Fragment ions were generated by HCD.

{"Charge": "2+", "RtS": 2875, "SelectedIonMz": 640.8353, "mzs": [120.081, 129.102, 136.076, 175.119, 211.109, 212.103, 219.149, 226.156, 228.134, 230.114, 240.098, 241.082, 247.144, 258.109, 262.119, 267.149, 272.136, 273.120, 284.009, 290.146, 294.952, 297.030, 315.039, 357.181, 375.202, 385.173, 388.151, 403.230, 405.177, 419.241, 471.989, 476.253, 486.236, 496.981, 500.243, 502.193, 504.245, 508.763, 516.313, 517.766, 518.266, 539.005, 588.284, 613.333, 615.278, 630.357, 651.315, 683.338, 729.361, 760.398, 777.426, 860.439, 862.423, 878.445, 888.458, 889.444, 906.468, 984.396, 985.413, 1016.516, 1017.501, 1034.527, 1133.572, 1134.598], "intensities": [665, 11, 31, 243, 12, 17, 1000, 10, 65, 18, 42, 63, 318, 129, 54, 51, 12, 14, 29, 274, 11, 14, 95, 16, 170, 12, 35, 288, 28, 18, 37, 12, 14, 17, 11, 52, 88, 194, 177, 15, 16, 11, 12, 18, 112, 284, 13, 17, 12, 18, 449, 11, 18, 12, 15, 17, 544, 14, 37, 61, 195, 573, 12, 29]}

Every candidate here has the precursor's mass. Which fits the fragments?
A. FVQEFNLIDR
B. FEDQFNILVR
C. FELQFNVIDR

A, i.e. FVQEFNLIDR. Ion types: b and y; matched: 14 for A, 1 for B and 5 for C.

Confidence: 0.99
Peak identities:
120.081  immonium F
175.119  y1
219.149  a2
228.134  internal-VQ
230.114  internal-QE-CO
240.098  internal-QE-H2O
247.144  b2
258.109  internal-QE
262.119  internal-FN
272.136  y2-H2O
273.120  y2-NH3
290.146  y2
375.202  b3
403.230  y3
405.177  internal-QEF
476.253  a4
486.236  b4-H2O
504.245  b4
508.763  y8-H2O++
516.313  y4
517.766  y8++
518.266  y8++ M+1
613.333  y5-NH3
630.357  y5
651.315  b5
760.398  y6-NH3
777.426  y6
878.445  b7
888.458  y7-H2O
889.444  y7-NH3
906.468  y7
1016.516  y8-H2O
1017.501  y8-NH3
1034.527  y8